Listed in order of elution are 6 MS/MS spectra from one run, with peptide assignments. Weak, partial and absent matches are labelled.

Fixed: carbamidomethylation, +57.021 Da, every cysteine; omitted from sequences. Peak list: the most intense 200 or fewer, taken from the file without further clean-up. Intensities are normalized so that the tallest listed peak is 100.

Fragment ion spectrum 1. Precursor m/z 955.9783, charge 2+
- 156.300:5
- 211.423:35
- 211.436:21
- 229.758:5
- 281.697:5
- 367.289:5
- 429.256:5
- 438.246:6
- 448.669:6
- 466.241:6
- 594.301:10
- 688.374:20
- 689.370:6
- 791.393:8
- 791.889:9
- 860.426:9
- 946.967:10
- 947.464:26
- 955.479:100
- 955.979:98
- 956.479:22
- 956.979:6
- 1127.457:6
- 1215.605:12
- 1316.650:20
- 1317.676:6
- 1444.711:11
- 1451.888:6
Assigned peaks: {"955.479": "precursor++", "955.979": "precursor++ isotope", "947.464": "precursor-NH3++ isotope", "956.479": "precursor++ 2nd isotope", "688.374": "y6+", "1316.650": "y13+", "1215.605": "y12+", "1444.711": "y14+", "946.967": "precursor-NH3++", "594.301": "b6+", "791.889": "y15++ isotope", "860.426": "y8+", "791.393": "y15++", "438.246": "a5+", "956.979": "precursor++ 3rd isotope", "466.241": "b5+"}
Top hit: SAVAHQTGNLAGDSANQLR as its M+1 isotope
ID confidence: probable
Alternative assignments: none

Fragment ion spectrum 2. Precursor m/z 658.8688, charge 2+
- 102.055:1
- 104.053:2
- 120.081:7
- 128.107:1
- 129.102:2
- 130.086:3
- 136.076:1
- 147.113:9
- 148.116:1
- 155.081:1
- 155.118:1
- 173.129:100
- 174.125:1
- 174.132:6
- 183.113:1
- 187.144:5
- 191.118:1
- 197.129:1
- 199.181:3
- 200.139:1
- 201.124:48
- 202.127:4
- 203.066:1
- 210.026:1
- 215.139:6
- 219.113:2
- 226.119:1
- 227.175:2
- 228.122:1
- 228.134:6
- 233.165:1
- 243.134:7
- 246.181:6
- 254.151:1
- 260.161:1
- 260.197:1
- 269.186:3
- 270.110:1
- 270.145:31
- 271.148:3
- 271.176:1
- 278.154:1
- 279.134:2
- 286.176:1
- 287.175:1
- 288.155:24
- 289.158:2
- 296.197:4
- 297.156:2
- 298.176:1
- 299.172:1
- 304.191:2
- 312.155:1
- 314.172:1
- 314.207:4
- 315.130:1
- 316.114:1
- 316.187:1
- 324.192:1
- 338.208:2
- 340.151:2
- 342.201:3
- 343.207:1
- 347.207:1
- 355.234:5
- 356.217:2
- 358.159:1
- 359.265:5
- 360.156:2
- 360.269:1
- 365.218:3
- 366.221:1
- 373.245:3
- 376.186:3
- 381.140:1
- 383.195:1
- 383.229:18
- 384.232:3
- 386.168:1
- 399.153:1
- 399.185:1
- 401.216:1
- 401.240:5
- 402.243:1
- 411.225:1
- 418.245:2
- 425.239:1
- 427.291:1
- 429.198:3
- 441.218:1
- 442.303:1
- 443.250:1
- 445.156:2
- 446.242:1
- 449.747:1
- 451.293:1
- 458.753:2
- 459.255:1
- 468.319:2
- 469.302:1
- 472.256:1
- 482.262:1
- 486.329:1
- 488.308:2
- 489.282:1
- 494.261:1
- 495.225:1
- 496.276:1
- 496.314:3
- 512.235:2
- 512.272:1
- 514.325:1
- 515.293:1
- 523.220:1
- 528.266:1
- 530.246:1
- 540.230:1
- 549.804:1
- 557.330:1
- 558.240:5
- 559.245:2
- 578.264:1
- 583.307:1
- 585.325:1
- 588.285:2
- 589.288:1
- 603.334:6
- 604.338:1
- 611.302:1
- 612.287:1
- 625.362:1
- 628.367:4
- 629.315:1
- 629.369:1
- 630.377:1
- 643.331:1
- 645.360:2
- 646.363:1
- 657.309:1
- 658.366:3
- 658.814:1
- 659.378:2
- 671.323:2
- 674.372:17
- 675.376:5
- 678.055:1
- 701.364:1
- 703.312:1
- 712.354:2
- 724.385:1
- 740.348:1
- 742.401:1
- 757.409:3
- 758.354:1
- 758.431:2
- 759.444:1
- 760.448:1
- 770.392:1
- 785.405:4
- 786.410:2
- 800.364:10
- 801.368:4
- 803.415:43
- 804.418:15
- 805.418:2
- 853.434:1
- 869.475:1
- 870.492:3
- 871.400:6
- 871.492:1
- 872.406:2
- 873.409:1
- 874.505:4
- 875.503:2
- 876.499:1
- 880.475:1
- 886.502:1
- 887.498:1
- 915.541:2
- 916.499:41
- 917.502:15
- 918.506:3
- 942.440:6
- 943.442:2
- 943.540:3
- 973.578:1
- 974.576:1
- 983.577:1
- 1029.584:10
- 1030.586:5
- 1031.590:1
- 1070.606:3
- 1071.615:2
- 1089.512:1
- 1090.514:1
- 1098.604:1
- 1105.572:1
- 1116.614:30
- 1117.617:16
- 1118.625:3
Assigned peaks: {"173.129": "a2+", "201.124": "b2+", "803.415": "y7+", "916.499": "y8+", "270.145": "b3-H2O+", "1116.614": "y10+", "288.155": "b3+", "383.229": "b4-H2O+", "674.372": "y6+", "1117.617": "y10+ isotope", "804.418": "y7+ isotope", "917.502": "y8+ isotope", "1029.584": "y9+", "147.113": "y1+", "243.134": "internal LE", "215.139": "internal LE-CO", "246.181": "y2+", "174.132": "a2+ isotope", "603.334": "y5+", "401.240": "b4+", "1030.586": "y9+ isotope", "359.265": "y3+", "675.376": "y6+ isotope", "296.197": "internal LSL-H2O", "785.405": "y7-H2O+", "314.207": "internal LSL", "202.127": "b2+ isotope", "199.181": "internal LL-CO", "918.506": "y8+ 2nd isotope", "429.198": "internal LEAS(+27.99)", "271.148": "b3-H2O+ isotope", "384.232": "b4-H2O+ isotope", "373.245": "a4+", "342.201": "internal ELV", "130.086": "y1-NH3+", "496.314": "b5-H2O+", "1118.625": "y10+ 2nd isotope", "129.102": "y1-H2O+", "289.158": "b3+ isotope", "805.418": "y7+ 2nd isotope", "227.175": "internal LL", "458.753": "y8++", "356.217": "internal LLE", "445.156": "internal EAS(+27.99)E", "338.208": "internal LLE-H2O", "340.151": "internal S(+27.99)EL-H2O", "488.308": "y4+", "786.410": "y7-H2O+ isotope", "316.114": "internal EAS(+27.99)", "1098.604": "y10-H2O+", "486.329": "a5+", "260.161": "a3+", "604.338": "y5+ isotope", "314.172": "internal LEA", "585.325": "y5-H2O+", "459.255": "y8++ isotope", "324.192": "internal ELV-H2O", "183.113": "b2-H2O+", "102.055": "Imm-E", "625.362": "b6-H2O+", "514.325": "b5+", "443.250": "internal SLLE", "402.243": "b4+ isotope", "358.159": "internal S(+27.99)EL", "360.269": "y3+ isotope", "515.293": "y9++", "549.804": "y10-H2O++", "1031.590": "y9+ 2nd isotope", "449.747": "y8-H2O++", "427.291": "internal LSLL", "343.207": "internal ELV isotope", "148.116": "y1+ isotope"}
Top hit: SLSLLEAS(+27.99)ELVK
ID confidence: probable
Alternative assignments: none

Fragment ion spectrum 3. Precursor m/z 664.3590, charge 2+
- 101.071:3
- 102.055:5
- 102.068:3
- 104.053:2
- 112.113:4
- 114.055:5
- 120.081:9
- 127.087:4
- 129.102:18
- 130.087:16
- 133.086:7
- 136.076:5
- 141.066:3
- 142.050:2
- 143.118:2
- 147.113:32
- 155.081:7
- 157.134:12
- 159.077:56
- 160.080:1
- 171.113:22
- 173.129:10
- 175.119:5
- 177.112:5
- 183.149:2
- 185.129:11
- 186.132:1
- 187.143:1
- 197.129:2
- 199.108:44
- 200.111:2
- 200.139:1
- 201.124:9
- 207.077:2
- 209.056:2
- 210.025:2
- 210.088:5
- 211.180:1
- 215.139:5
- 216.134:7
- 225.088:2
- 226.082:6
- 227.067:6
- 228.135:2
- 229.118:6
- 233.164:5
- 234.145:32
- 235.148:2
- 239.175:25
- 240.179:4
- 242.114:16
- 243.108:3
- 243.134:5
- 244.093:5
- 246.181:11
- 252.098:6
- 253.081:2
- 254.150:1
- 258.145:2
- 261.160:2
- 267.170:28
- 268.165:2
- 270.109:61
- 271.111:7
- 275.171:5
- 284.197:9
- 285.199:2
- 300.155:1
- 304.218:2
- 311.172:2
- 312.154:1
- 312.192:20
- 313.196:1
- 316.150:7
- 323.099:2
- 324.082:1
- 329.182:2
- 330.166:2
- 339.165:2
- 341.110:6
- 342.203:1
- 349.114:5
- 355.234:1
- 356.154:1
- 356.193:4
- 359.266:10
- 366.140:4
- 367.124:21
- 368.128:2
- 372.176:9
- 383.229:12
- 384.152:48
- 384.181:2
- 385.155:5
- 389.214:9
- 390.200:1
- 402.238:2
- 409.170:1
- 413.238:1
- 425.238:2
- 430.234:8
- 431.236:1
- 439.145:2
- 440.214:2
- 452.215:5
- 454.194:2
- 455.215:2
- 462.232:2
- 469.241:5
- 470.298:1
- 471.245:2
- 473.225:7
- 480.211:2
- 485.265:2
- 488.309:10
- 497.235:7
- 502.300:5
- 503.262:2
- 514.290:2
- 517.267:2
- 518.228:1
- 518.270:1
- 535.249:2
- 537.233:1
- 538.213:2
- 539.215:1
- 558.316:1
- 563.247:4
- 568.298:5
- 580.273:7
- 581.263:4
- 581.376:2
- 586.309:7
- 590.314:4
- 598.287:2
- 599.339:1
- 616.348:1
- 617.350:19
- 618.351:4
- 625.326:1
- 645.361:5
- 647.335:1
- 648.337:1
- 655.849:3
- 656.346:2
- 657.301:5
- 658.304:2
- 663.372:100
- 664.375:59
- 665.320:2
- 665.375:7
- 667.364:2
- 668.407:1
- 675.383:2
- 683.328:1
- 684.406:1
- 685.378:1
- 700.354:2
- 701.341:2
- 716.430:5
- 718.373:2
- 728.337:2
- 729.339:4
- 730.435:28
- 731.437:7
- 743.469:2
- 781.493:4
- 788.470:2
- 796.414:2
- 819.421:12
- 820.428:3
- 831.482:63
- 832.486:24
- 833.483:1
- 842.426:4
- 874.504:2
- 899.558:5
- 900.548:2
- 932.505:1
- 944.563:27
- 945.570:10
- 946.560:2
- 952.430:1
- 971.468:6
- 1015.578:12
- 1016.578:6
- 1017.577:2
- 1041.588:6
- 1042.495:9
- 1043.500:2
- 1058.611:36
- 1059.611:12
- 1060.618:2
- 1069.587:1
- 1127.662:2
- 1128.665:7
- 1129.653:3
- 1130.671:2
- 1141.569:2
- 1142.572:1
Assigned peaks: {"831.482": "y7+", "270.109": "b2+", "384.152": "b3+", "1058.611": "y9+", "147.113": "y1+", "730.435": "y6+", "944.563": "y8+", "832.486": "y7+ isotope", "367.124": "b3-NH3+", "617.350": "y5+", "129.102": "y1-H2O+", "130.087": "y1-NH3+", "242.114": "a2+", "1059.611": "y9+ isotope", "246.181": "y2+", "488.309": "y4+", "945.570": "y8+ isotope", "359.266": "y3+", "372.176": "internal IEE", "473.225": "internal TIEE", "731.437": "y6+ isotope", "271.111": "b2+ isotope", "497.235": "b4+", "580.273": "b5-H2O+", "252.098": "b2-H2O+", "1041.588": "y9-NH3+", "102.055": "Imm-E", "114.055": "a1+", "469.241": "a4+", "385.155": "b3+ isotope", "243.134": "internal IE", "215.139": "internal LT", "618.351": "y5+ isotope", "356.193": "internal QNL", "366.140": "b3-H2O+", "655.849": "precursor-NH3++", "101.071": "Imm-Q", "243.108": "internal QN", "480.211": "b4-NH3+", "142.050": "b1+", "471.245": "internal EELV", "197.129": "internal LT-H2O", "311.172": "internal NLT-H2O", "1060.618": "y9+ 2nd isotope", "228.135": "internal NL", "368.128": "b3-NH3+ isotope", "656.346": "precursor-NH3++ isotope", "598.287": "b5+", "253.081": "b2-NH3+", "329.182": "internal NLT", "470.298": "y4-H2O+", "952.430": "b8-NH3+", "187.143": "internal LT-CO", "833.483": "y7+ 2nd isotope", "342.203": "internal ELV", "200.139": "internal NL-CO", "599.339": "y5-H2O+", "356.154": "a3+"}
Top hit: (+26.02)-DQNLTIEELVK
ID confidence: likely
Alternative assignments: none

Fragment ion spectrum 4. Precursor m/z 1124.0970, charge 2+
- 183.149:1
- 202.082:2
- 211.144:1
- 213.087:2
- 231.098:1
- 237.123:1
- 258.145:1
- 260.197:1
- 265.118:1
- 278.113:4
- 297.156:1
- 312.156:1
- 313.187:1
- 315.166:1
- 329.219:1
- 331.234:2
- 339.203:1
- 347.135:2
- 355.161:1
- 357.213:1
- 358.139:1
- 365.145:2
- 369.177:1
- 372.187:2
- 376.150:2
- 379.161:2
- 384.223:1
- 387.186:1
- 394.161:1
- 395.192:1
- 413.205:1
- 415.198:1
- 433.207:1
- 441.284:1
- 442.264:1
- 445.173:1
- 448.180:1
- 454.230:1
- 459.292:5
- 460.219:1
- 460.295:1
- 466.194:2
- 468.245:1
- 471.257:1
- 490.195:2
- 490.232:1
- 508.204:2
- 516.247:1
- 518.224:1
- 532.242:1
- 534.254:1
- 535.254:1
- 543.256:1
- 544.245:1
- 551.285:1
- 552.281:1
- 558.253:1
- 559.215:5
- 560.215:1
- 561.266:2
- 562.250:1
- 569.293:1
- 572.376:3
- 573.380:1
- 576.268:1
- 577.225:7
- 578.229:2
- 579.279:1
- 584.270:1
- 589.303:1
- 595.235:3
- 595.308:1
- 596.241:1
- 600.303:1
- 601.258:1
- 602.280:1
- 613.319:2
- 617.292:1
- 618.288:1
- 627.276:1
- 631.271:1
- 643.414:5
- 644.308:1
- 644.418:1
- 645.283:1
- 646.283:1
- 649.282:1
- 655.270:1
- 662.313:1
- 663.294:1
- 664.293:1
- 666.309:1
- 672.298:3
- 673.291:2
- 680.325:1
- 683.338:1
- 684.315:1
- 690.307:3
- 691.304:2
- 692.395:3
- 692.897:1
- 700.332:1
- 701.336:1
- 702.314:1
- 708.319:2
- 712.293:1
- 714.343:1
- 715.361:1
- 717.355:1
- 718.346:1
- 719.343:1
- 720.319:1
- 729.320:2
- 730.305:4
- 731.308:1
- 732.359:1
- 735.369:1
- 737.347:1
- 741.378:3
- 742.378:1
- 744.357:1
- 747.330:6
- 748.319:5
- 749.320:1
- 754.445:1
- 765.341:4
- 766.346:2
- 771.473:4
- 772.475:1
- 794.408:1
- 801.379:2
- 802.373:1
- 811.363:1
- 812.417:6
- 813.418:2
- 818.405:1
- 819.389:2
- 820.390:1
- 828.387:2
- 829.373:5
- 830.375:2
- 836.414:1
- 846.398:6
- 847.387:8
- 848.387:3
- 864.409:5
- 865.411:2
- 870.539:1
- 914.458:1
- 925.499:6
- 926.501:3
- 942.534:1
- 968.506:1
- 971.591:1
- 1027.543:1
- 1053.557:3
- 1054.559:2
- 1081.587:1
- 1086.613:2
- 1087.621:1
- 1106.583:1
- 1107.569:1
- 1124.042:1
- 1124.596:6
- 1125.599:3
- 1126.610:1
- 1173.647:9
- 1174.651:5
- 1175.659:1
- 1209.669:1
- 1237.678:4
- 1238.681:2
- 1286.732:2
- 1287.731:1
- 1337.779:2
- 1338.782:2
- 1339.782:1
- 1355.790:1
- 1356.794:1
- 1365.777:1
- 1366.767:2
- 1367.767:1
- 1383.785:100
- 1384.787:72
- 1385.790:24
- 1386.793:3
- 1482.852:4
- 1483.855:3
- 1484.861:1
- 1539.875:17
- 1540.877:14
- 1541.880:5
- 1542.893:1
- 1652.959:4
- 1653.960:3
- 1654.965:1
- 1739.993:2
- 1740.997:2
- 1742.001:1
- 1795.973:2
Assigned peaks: {"1383.785": "y13+", "1384.787": "y13+ isotope", "1385.790": "y13+ 2nd isotope", "1539.875": "y15+", "1540.877": "y15+ isotope", "1173.647": "y11+", "847.387": "b8-NH3+", "577.225": "b5-H2O+", "747.330": "b7-H2O+", "846.398": "b8-H2O+", "1541.880": "y15+ 2nd isotope", "748.319": "b7-NH3+", "864.409": "b8+", "1174.651": "y11+ isotope", "643.414": "y6+", "459.292": "y4+", "1482.852": "y14+", "278.113": "internal YN", "1652.959": "y16+", "771.473": "y7+", "765.341": "b7+", "572.376": "y5+", "690.307": "b6-H2O+", "1483.855": "y14+ isotope", "1386.793": "y13+ 3rd isotope", "595.235": "b5+", "1653.960": "y16+ isotope", "848.387": "b8-NH3+ isotope", "692.395": "y13++", "365.145": "internal YNS", "376.150": "b3-H2O+", "1366.767": "y13-NH3+", "490.195": "b4-H2O+", "372.187": "internal NSLG", "865.411": "b8+ isotope", "1086.613": "y10+", "508.204": "b4+", "1739.993": "y17+", "202.082": "internal NS", "1740.997": "y17+ isotope", "347.135": "internal YNS-H2O", "578.229": "b5-H2O+ isotope", "613.319": "internal PISS(+27.99)TV", "379.161": "internal TYN", "331.234": "y3+", "708.319": "b6+", "466.194": "internal TYNS", "691.304": "b6-H2O+ isotope", "213.087": "b2-H2O+", "1286.732": "y12+", "766.346": "b7+ isotope", "231.098": "b2+", "836.414": "a8+", "749.320": "b7-NH3+ isotope", "1367.767": "y13-NH3+ isotope", "1365.777": "y13-H2O+", "644.418": "y6+ isotope", "772.475": "y7+ isotope", "680.325": "a6+", "1175.659": "y11+ 2nd isotope", "1484.861": "y14+ 2nd isotope", "1654.965": "y16+ 2nd isotope", "313.187": "internal QAI", "265.118": "internal TY", "315.166": "internal NSL", "258.145": "internal SLG", "870.539": "y8+", "596.241": "b5+ isotope", "692.897": "y13++ isotope", "297.156": "internal NSL-H2O", "442.264": "y4-NH3+", "754.445": "y7-NH3+", "1742.001": "y17+ 2nd isotope", "260.197": "y2+", "1087.621": "y10+ isotope", "460.295": "y4+ isotope", "971.591": "y9+", "357.213": "internal SLGV", "394.161": "b3+", "1287.731": "y12+ isotope", "183.149": "internal PI-CO", "737.347": "a7+", "413.205": "internal PISS(+27.99)", "1542.893": "y15+ 3rd isotope", "237.123": "internal TY-CO", "384.223": "internal AIQA", "573.380": "y5+ isotope", "441.284": "y4-H2O+", "211.144": "internal PI"}
Top hit: ETYNSLGVPISS(+27.99)TVQAIQAIK
ID confidence: possible
Alternative assignments: ETYNSLGVPISST(+27.99)VQAIQAIK - unlikely
These differ only in where the modification sits.

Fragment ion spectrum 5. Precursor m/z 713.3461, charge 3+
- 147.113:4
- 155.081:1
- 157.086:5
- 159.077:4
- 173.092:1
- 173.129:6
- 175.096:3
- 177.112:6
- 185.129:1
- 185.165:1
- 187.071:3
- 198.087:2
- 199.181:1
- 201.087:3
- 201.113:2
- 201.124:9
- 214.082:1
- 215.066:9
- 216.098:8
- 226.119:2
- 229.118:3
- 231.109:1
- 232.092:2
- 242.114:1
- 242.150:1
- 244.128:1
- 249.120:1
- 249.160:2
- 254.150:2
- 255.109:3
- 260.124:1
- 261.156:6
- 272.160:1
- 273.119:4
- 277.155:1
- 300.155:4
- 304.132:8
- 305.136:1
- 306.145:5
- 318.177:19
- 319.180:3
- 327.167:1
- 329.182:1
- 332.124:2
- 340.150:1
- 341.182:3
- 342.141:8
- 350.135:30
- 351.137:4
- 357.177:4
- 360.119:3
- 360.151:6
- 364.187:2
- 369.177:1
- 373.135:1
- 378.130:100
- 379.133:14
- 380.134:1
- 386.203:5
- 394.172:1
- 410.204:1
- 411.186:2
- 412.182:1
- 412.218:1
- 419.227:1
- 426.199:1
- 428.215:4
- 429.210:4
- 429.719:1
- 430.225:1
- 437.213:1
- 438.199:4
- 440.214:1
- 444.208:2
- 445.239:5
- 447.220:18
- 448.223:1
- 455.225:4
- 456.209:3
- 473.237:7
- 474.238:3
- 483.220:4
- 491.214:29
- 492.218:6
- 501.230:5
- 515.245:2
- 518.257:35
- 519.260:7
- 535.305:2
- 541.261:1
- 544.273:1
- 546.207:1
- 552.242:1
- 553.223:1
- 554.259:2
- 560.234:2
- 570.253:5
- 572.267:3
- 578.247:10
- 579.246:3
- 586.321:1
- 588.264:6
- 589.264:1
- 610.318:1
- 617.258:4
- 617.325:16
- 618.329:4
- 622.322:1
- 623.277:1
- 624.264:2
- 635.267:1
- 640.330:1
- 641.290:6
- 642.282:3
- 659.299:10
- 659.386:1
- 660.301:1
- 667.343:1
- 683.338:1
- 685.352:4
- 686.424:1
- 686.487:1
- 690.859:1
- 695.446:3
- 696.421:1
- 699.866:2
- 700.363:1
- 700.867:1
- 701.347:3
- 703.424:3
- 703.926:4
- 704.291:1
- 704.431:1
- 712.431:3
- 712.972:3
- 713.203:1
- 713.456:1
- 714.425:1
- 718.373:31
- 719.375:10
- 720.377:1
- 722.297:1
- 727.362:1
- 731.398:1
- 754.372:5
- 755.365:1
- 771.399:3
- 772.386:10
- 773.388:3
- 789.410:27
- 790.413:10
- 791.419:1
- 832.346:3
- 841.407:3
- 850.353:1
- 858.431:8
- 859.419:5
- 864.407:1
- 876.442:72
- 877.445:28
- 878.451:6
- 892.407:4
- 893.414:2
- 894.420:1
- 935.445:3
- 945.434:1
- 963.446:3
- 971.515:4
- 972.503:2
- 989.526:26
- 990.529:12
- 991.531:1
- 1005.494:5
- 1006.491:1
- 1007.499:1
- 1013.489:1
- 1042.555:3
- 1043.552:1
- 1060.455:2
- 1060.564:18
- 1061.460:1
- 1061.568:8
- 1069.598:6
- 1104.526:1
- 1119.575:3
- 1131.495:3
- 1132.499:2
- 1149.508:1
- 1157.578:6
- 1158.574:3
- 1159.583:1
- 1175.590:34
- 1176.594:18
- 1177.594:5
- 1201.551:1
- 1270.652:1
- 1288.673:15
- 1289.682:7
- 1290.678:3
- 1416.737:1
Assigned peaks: {"378.130": "b3+", "876.442": "y9+", "518.257": "y5+", "1175.590": "y12+", "718.373": "y7+", "350.135": "a3+", "491.214": "b4+", "877.445": "y9+ isotope", "789.410": "y8+", "989.526": "y10+", "318.177": "y3+", "1176.594": "y12+ isotope", "1060.564": "y11+", "447.220": "y4+", "617.325": "y6+", "1288.673": "y13+", "379.133": "b3+ isotope", "990.529": "y10+ isotope", "772.386": "y8-NH3+", "790.413": "y8+ isotope", "578.247": "b5+", "719.375": "y7+ isotope", "215.066": "b2+", "201.124": "internal LS", "858.431": "y9-H2O+", "216.098": "internal SQ", "1061.568": "y11+ isotope", "519.260": "y5+ isotope", "1289.682": "y13+ isotope", "261.156": "y2+", "492.218": "b4+ isotope", "1157.578": "y12-H2O+", "360.151": "internal SGSQ", "173.129": "internal LS-CO", "878.451": "y9+ 2nd isotope", "859.419": "y9-NH3+", "1177.594": "y12+ 2nd isotope", "501.230": "y5-NH3+", "386.203": "y8-H2O++", "273.119": "internal GSQ", "428.215": "internal QLDA", "357.177": "internal QLD", "351.137": "a3+ isotope", "429.210": "y4-H2O+", "159.077": "internal SA", "147.113": "y1+", "300.155": "internal LDA", "618.329": "y6+ isotope", "971.515": "y10-H2O+", "617.258": "b6-H2O+", "201.087": "internal AE", "1131.495": "b11-H2O+", "1042.555": "y11-H2O+", "701.347": "y7-NH3+", "1158.574": "y12-H2O+ isotope", "963.446": "b9+", "773.388": "y8-NH3+ isotope", "1290.678": "y13+ 2nd isotope", "832.346": "b8-H2O+", "319.180": "y3+ isotope", "360.119": "b3-H2O+", "255.109": "internal GSQ-H2O", "935.445": "a9+", "187.071": "a2+", "771.399": "y8-H2O+", "229.118": "internal LD", "579.246": "b5+ isotope", "699.866": "y14-H2O++", "972.503": "y10-NH3+", "560.234": "b5-H2O+", "254.150": "internal ALS-H2O", "1132.499": "b11-H2O+ isotope", "198.087": "internal SQ-H2O", "249.160": "internal YL-CO", "364.187": "internal YLS", "444.208": "internal SQLD", "232.092": "internal SGS", "1060.455": "b10-H2O+", "448.223": "y4+ isotope", "991.531": "y10+ 2nd isotope", "945.434": "b9-H2O+", "1416.737": "y14+", "272.160": "internal ALS", "214.082": "internal SGS-H2O", "1043.552": "y11-H2O+ isotope", "722.297": "b7+", "700.363": "y14-H2O++ isotope", "260.124": "internal SAT", "242.114": "internal SAT-H2O", "242.150": "internal QL", "185.129": "internal AL", "1159.583": "y12-H2O+ 2nd isotope", "155.081": "internal AT-H2O", "380.134": "b3+ 2nd isotope", "791.419": "y8+ 2nd isotope", "720.377": "y7+ 2nd isotope", "173.092": "internal AT", "1061.460": "b10-H2O+ isotope", "429.719": "y9-H2O++", "635.267": "b6+", "277.155": "internal YL", "700.867": "y14-H2O++ 2nd isotope", "850.353": "b8+", "704.291": "b7-H2O+", "244.128": "y2-NH3+", "329.182": "internal SQL", "1149.508": "b11+"}
Top hit: (+27.99)-GEYLSGSQLDALSATVAEGNK
ID confidence: probable
Alternative assignments: none

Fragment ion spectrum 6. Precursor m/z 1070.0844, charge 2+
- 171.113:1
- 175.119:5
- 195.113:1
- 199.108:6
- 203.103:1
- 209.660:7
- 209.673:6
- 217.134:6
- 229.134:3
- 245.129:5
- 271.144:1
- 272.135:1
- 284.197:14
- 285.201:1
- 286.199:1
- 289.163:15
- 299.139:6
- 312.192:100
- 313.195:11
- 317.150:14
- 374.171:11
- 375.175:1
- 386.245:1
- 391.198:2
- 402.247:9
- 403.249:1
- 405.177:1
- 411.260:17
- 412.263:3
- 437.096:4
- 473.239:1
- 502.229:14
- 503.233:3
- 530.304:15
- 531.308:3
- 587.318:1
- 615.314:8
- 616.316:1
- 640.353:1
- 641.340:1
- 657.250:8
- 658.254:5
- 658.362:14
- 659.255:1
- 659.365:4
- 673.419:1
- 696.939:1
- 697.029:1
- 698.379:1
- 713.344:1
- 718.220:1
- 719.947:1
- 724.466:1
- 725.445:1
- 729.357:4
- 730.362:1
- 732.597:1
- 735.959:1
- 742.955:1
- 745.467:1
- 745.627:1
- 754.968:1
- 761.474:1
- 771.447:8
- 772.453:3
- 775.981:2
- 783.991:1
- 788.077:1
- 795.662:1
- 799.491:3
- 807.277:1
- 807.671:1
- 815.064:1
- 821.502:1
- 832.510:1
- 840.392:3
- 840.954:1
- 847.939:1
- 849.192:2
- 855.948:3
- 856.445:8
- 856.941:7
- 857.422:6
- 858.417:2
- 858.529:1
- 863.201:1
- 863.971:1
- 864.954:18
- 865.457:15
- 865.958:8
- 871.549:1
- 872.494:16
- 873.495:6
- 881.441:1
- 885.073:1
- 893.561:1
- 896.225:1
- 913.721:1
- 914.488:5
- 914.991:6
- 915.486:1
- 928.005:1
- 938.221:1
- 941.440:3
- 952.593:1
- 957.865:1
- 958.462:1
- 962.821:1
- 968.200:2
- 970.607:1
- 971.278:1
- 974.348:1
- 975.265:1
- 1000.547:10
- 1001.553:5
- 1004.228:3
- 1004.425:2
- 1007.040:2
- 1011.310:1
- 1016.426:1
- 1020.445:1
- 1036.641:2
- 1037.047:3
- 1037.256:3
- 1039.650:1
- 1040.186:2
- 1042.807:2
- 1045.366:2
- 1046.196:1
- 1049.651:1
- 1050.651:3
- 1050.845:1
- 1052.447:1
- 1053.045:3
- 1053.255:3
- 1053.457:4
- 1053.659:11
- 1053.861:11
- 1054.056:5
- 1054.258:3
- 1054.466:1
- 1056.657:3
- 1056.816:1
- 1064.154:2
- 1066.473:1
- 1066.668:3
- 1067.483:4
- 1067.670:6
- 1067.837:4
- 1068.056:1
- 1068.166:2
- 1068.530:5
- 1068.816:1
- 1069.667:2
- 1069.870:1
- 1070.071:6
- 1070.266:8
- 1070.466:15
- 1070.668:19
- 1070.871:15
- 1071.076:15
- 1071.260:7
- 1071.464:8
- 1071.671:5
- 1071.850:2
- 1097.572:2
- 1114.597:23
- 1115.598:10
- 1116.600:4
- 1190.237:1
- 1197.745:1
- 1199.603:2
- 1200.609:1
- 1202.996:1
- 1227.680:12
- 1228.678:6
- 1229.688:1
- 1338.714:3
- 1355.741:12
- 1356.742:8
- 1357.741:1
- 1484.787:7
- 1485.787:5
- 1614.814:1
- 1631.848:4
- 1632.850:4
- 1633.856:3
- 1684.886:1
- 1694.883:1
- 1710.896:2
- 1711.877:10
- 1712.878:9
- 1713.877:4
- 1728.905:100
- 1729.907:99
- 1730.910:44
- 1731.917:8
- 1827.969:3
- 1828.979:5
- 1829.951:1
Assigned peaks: {"312.192": "b3+", "1728.905": "y14+", "1729.907": "y14+ isotope", "1730.910": "y14+ 2nd isotope", "1114.597": "y9+", "864.954": "y14++", "411.260": "b4+", "872.494": "y7+", "530.304": "y4+", "289.163": "y2+", "865.457": "y14++ isotope", "658.362": "y5+", "284.197": "a3+", "502.229": "internal PFEQ", "1227.680": "y10+", "1355.741": "y11+", "313.195": "b3+ isotope", "374.171": "internal PFE", "1711.877": "y14-NH3+", "1115.598": "y9+ isotope", "1000.547": "y8+", "1712.878": "y14-NH3+ isotope", "402.247": "y3+", "615.314": "internal PFEQL", "771.447": "y6+", "1731.917": "y14+ 3rd isotope", "865.958": "y14++ 2nd isotope", "1356.742": "y11+ isotope", "856.445": "y14-NH3++", "1484.787": "y12+", "856.941": "y14-NH3++ isotope", "873.495": "y7+ isotope", "217.134": "internal PF-CO", "1228.678": "y10+ isotope", "199.108": "b2+", "914.991": "y15++ isotope", "175.119": "y1+", "245.129": "internal PF", "1828.979": "y15+ isotope", "1485.787": "y12+ isotope", "1001.553": "y8+ isotope", "914.488": "y15++", "659.365": "y5+ isotope", "729.357": "internal PFEQLN", "1632.850": "y13+ isotope", "1631.848": "y13+", "1713.877": "y14-NH3+ 2nd isotope", "1116.600": "y9+ 2nd isotope", "412.263": "b4+ isotope", "1827.969": "y15+", "1338.714": "y11-NH3+", "772.453": "y6+ isotope", "531.308": "y4+ isotope", "855.948": "y14-H2O++", "503.233": "internal PFEQ isotope", "1633.856": "y13+ 2nd isotope", "1097.572": "y9-NH3+", "1710.896": "y14-H2O+", "1357.741": "y11+ 2nd isotope", "730.362": "internal PFEQLN isotope", "285.201": "a3+ isotope", "375.175": "internal PFE isotope", "405.177": "internal FEQ", "1614.814": "y13-NH3+", "1229.688": "y10+ 2nd isotope", "403.249": "y3+ isotope", "915.486": "y15++ 2nd isotope", "641.340": "y5-NH3+", "616.316": "internal PFEQL isotope", "272.135": "y2-NH3+", "171.113": "a2+", "473.239": "internal VPFE"}
Top hit: (+27.99)-AVIVPFEQLNQTLQQINR
ID confidence: probable
Alternative assignments: none

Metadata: The sample material stems from Synechocystis sp. PCC 6803 substr. GT-I. Conditions of this sample: strain: PCC 6803 substrain GT-I; material: cells; medium: BG-11; setting: turbidostat photobioreactor, artificial day-night light regime, 7% CO2. The proteins had been digested by trypsin. Setup: Q Exactive HF, HCD.